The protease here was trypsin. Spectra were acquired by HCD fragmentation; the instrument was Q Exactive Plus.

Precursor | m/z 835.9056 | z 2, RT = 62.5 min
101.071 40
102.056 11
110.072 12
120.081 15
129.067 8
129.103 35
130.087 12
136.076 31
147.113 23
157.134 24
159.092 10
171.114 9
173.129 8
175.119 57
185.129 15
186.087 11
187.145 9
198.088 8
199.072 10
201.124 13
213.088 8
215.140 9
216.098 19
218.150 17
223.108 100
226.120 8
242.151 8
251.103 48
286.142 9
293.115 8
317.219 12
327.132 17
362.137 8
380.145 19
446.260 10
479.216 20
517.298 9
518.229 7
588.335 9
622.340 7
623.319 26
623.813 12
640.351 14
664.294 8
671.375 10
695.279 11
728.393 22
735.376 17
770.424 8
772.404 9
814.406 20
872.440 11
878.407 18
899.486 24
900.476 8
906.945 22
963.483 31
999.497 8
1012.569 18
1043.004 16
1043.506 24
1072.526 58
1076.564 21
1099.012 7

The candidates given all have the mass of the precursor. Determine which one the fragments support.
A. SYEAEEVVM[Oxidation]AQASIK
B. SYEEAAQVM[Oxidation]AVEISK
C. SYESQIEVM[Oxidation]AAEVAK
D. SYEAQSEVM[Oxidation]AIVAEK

The answer is C, SYESQIEVM[Oxidation]AAEVAK. Matches (b and y ions) = 3 for A, 3 for B, 11 for C and 4 for D.

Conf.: 0.99
Fragment ions:
| m/z | ion |
|---|---|
| 101.07 | immonium Q |
| 102.06 | immonium E |
| 129.10 | y1-H2O |
| 130.09 | y1-NH3 |
| 136.08 | immonium Y |
| 147.11 | y1 |
| 201.12 | y2-NH3 |
| 218.15 | y2 |
| 223.11 | a2 |
| 251.10 | b2 |
| 317.22 | y3 |
| 362.14 | b3-H2O |
| 380.15 | b3 |
| 446.26 | y4 |
| 517.30 | y5 |
| 588.34 | y6 |
| 671.38 | y7-CH4SO |
| 735.38 | y7 |
| 899.49 | y9-CH4SO |
| 963.48 | y9 |
| 1012.57 | y10-CH4SO |
| 1076.56 | y10 |